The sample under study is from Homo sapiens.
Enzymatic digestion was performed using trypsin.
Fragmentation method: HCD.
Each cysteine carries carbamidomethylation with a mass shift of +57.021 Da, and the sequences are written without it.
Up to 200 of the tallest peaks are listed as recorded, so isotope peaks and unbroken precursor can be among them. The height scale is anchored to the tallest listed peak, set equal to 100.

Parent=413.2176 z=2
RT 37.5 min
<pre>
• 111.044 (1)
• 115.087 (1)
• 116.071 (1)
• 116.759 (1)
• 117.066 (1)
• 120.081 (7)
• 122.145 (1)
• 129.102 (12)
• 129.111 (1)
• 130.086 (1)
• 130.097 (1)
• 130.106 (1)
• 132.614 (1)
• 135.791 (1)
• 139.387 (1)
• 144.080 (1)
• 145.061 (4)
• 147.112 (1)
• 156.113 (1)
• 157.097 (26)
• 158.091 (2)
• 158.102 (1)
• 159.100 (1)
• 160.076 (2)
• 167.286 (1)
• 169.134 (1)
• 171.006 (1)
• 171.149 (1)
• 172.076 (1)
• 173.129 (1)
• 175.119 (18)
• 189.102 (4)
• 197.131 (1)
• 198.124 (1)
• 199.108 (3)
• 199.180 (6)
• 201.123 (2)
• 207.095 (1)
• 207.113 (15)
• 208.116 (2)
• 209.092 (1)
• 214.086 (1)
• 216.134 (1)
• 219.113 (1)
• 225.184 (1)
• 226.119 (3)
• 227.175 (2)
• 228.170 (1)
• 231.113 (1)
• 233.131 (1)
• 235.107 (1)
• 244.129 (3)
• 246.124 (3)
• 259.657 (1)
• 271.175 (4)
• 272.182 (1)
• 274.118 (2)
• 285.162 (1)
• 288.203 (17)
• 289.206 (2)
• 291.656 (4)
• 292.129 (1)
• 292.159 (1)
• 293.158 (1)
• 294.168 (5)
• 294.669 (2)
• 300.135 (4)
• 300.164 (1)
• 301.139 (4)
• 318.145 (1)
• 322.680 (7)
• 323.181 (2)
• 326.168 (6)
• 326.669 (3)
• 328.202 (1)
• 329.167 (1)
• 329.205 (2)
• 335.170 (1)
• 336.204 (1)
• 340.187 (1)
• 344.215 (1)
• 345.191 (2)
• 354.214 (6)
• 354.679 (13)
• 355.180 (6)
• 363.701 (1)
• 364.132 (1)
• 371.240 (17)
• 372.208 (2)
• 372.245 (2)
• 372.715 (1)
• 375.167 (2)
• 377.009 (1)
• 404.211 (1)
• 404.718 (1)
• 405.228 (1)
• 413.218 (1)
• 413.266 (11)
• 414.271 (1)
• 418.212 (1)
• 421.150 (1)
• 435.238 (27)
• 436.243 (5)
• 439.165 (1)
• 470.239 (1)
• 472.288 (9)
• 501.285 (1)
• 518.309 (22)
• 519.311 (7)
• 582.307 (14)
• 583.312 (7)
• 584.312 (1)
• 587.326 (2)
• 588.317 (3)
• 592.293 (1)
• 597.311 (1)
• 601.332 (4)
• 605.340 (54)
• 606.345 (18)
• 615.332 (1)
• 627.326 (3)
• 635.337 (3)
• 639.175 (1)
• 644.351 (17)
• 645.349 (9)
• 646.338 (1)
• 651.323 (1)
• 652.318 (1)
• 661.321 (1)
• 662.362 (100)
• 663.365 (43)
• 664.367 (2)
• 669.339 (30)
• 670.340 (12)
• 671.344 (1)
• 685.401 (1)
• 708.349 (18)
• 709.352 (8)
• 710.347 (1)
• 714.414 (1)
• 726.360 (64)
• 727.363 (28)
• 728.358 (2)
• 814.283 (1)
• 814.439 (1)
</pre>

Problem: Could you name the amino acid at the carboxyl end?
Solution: The residue is arginine (R).

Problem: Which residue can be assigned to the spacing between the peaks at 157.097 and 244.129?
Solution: That is a gap of 87.032, so it matches serine (S) (residue mass 87.032).

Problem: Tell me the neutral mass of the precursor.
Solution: From (m/z − 1.00728) × 2 we get 824.421 Da.

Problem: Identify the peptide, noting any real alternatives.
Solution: VGSFM[+15.9949]IR, probability 99%

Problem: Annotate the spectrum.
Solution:
175.119: y1
288.203: y2
435.238: y3
582.307: y4
291.656: y4^2
669.339: y5
335.170: y5^2
726.360: y6
157.097: b2
244.129: b3
651.323: b6
158.091: y1-NH3
271.175: y2-NH3
371.240: y3-CH4SO
418.212: y3-NH3
518.309: y4-CH4SO
259.657: y4-CH4SO^2
605.340: y5-CH4SO
652.318: y5-NH3
326.168: y5-H2O^2
662.362: y6-CH4SO
708.349: y6-H2O
354.679: y6-H2O^2
226.119: b3-H2O
129.102: a2
216.134: a3
404.211: precursor-H2O^2
413.218: precursor^2
117.066: internal GS-CO
145.061: internal GS
207.113: internal SF-CO
235.107: internal SF
274.118: internal GSF-H2O
292.129: internal GSF
439.165: internal GSFM[+15.9949]
120.081: Imm-F
158.102: b2 M+1
208.116: internal SF-CO M+1
289.206: y2 M+1
292.159: y4^2 M+1
326.669: y5-H2O^2 M+1
355.180: y6-H2O^2 M+1
372.245: y3-CH4SO M+1
436.243: y3 M+1
519.311: y4-CH4SO M+1
583.312: y4 M+1
584.312: y4 M+2
606.345: y5-CH4SO M+1
663.365: y6-CH4SO M+1
664.367: y6-CH4SO M+2
670.340: y5 M+1
671.344: y5 M+2
709.352: y6-H2O M+1
727.363: y6 M+1

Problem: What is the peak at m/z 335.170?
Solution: The ion observed at m/z 335.170 is y5^2. It represents the last 5 residues (SFMIR), charge 2+.

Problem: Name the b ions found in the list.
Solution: b2, b3 and b6.

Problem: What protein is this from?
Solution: Src-like-adapter (SLA, Q13239), residues 105 to 111.

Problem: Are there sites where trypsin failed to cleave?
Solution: No.